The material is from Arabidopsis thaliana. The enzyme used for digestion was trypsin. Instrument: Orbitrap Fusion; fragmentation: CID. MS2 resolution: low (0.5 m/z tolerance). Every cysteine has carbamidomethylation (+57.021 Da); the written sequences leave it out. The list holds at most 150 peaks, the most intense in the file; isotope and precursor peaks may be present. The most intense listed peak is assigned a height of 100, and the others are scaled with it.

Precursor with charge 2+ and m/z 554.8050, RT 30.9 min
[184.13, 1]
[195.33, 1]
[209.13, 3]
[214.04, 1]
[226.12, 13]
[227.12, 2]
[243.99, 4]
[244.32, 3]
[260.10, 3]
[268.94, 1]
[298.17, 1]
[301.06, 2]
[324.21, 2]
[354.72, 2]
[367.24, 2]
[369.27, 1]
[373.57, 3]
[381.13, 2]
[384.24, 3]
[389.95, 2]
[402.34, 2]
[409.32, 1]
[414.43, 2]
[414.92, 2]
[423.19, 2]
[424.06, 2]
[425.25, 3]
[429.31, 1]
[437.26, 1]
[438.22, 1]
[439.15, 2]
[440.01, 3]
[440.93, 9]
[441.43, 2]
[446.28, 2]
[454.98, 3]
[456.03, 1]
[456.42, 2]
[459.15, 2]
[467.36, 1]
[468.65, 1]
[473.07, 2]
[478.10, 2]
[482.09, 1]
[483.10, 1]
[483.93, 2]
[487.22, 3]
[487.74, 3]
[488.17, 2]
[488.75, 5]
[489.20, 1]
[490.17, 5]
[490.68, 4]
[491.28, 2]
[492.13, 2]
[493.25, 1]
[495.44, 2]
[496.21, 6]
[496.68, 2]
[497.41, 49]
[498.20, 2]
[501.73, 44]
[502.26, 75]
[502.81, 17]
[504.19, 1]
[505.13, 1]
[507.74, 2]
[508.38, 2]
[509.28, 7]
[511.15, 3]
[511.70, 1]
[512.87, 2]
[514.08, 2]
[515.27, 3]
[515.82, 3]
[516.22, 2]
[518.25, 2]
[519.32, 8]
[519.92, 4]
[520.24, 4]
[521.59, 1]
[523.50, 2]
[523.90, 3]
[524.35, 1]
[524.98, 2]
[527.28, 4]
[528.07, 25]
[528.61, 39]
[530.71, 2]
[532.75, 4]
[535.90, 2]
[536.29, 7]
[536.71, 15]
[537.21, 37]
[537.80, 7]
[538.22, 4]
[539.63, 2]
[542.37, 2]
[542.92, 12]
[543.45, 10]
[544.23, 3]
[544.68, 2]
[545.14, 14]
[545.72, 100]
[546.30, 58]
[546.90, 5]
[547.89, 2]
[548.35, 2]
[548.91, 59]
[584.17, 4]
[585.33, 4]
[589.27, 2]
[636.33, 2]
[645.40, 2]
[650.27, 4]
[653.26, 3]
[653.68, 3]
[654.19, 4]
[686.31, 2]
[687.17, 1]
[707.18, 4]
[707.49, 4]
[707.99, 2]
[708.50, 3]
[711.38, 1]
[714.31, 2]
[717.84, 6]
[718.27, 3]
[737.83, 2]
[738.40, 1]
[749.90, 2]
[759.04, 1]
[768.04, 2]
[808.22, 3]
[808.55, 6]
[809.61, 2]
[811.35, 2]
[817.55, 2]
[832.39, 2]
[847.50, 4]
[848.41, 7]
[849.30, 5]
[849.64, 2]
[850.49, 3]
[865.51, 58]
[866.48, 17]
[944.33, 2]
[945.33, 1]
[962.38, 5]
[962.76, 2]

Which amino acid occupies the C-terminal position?
That is lysine (K).

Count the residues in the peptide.
10 residues in total.

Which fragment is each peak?
y2 +IK: 260.10
y4 +LY: 536.29
y6 +GN: 707.49
y7 +T: 808.55
y8 +G: 865.51
y9^2 +K: 497.41
b2 +DK: 244.32
b4 +GT: 402.34
b7 +GNL: 686.31
y4-NH3: 519.32
y8-H2O: 847.50
b2-H2O: 226.12
b4-H2O: 384.24
prec-H2O^2: 545.72
y7 13C: 809.61
y8 13C: 866.48

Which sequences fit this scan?
DKGTGNLYIK (almost certain, 99%)

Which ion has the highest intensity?
m/z 545.72 is labelled prec-H2O^2, which refers to the whole peptide after loss of water.